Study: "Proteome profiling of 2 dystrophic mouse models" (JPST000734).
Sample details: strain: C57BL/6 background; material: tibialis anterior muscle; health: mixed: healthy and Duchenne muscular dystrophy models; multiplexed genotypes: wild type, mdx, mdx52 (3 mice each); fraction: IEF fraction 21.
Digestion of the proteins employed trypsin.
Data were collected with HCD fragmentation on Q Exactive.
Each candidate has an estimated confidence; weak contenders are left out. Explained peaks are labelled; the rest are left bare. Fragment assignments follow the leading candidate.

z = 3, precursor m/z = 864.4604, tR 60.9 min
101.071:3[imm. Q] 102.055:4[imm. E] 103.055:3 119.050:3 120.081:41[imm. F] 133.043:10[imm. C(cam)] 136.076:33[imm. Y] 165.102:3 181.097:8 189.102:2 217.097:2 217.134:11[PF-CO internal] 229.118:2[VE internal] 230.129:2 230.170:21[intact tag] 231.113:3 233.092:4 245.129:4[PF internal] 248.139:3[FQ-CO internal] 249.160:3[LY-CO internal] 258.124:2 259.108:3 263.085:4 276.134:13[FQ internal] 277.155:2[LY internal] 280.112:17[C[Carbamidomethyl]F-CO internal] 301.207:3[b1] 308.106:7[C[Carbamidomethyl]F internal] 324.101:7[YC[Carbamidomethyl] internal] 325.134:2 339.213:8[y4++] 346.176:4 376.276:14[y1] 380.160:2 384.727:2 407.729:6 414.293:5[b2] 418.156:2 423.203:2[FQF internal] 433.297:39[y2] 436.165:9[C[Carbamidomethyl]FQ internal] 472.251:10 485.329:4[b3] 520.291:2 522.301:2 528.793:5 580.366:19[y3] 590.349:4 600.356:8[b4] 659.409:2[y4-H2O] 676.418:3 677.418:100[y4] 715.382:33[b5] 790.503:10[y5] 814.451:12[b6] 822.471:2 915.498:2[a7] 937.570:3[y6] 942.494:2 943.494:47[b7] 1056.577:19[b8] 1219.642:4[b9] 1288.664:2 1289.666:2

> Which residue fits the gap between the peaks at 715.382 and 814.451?
Measured gap 99.069 versus residue mass 99.068: a match to valine (V).

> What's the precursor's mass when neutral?
Mass (neutral) 2590.359 Da, computed as (m/z − 1.00728) × 3.

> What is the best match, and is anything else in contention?
[TMT6plex]-ALADDVELYC[Carbamidomethyl]FQFLPFGK[TMT6plex]
ID confidence: near certain, 99%